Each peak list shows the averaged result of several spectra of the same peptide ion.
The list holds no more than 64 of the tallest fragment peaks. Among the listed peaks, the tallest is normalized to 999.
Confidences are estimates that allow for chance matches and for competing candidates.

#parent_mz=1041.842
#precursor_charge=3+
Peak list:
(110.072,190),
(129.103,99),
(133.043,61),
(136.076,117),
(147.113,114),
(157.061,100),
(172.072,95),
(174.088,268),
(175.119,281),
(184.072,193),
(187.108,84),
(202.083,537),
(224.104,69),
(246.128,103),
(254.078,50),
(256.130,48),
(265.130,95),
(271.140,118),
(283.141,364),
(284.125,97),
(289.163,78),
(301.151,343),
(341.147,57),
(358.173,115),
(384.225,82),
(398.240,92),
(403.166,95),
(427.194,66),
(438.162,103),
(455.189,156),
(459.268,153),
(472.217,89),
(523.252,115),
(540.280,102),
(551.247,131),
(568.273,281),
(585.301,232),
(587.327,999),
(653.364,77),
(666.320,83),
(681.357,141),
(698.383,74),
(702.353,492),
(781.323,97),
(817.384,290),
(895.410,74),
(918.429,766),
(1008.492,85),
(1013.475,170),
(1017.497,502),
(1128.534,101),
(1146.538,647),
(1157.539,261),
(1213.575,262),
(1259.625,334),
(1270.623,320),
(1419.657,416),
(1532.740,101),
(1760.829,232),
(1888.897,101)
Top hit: NSVGNLILSAEHQGGNIC[Carbamidomethyl]IEVTDDGAGLNR
P(correct): 99%
Mods: carbamidomethylation on C18
Elemental formula: C128H211N41O48S
Share of listed intensity explained: 81%
Organism: Escherichia coli
Fragment annotation: y1 (175.12); y2 (289.16); y4 (459.27); y6 (587.33); y7 (702.35); y8 (817.38); y9 (918.43); y10 (1017.50); y11 (1146.54); y12 (1259.63); y13 (1419.66); y14 (1532.74); y17 (1760.83); y18 (1888.90); y19++ (1013.48); y23++ (1213.58); b2 (202.08); b3 (301.15); b4 (358.17); b5 (472.22); b6 (585.30); b7 (698.38); y11-H2O (1128.53); b2-H2O (184.07); b3-H2O (283.14); b3-NH3 (284.13); b4-NH3 (341.15); b5-NH3 (455.19); b6-NH3 (568.27); b7-NH3 (681.36); a2 (174.09); internal GN (172.07); internal SV (187.11); internal VGN (271.14); internal VGNL (384.23); internal GNLI (398.24); internal C[Carbamidomethyl]IE (403.17); immonium H (110.07); immonium C(cam) (133.04)

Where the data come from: The material is from Escherichia coli. Dissociation method: HCD.